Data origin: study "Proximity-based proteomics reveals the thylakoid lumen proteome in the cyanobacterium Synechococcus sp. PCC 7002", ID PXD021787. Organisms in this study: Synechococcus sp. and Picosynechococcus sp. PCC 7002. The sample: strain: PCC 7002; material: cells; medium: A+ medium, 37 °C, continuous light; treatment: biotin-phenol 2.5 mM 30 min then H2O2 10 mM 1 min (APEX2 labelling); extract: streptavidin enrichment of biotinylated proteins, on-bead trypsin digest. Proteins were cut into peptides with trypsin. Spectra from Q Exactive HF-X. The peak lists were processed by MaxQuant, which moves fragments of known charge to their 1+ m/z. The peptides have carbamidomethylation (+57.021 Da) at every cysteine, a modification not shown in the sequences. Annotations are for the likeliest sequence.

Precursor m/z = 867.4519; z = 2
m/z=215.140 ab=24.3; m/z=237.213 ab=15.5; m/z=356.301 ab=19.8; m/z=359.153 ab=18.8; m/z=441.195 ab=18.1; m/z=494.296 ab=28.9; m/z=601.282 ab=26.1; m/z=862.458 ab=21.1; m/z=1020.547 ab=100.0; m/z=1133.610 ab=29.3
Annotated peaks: 1020.55 y10, 1133.61 y11, 494.30 y4, 601.28 b6, 215.14 a2, 862.46 y8, 359.15 TDAA internal, 441.20 b4-H2O
Top hit: ELTDAAIGTGPVDAIYK
Confidence: 90%
Modifications: none
Formula: C77H124N18O27
Precursor error: +0.5 ppm
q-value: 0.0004
Protein: 2-isopropylmalate synthase (leuA, B1XLQ9)
Residues: 435-451
Stretches of unproven order: E1-A6, G8-T9, G10-D13, A14-K17